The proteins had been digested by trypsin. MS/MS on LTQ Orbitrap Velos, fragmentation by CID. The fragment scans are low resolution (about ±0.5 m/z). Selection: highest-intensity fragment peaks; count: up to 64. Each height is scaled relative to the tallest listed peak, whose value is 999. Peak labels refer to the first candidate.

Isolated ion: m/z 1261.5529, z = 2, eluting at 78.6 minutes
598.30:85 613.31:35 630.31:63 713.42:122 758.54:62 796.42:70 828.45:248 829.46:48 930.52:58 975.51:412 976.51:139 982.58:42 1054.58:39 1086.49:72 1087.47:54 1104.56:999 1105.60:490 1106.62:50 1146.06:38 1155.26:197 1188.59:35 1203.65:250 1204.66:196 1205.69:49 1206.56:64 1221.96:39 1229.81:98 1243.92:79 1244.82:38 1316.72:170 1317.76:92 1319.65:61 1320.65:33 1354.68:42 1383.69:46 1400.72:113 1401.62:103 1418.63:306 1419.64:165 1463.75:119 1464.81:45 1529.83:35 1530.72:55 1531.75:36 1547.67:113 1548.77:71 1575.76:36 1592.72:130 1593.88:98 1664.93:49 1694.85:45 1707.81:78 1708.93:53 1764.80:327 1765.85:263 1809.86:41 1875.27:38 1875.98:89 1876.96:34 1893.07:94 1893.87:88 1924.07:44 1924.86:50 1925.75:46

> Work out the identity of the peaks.
- 598.30: y4
- 613.31: b6-NH3
- 630.31: b6
- 713.42: y5
- 828.45: y6
- 829.46: y6 13C
- 930.52: b9
- 975.51: y7
- 976.51: y7 13C
- 1086.49: y8-H2O
- 1104.56: y8
- 1105.60: y8 13C
- 1146.06: y19-H2O^2+
- 1155.26: y19^2+
- 1188.59: b11-H2O
- 1203.65: y9
- 1204.66: y9 13C
- 1206.56: b11
- 1316.72: y10
- 1317.76: y10 13C
- 1319.65: b12
- 1320.65: b12 13C
- 1400.72: b13-H2O
- 1418.63: b13
- 1419.64: b13 13C
- 1463.75: y11
- 1464.81: y11 13C
- 1529.83: b14-H2O
- 1530.72: b14-NH3
- 1531.75: b14-NH3 13C
- 1547.67: b14
- 1548.77: b14 13C
- 1575.76: y12-NH3
- 1592.72: y12
- 1593.88: y12 13C
- 1694.85: b15
- 1707.81: y13
- 1708.93: y13 13C
- 1764.80: y14
- 1765.85: y14 13C
- 1809.86: b16
- 1893.07: y15
- 1924.86: b17
- 1925.75: b17 13C

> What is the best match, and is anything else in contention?
1) NVSDDVQGDEM[+15.9949]LVEFDDYFLR [firm, 99%]

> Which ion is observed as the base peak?
The peak at m/z 1104.56 is the ion y8, which here means the last 8 residues (EFDDYFLR), charge 1+.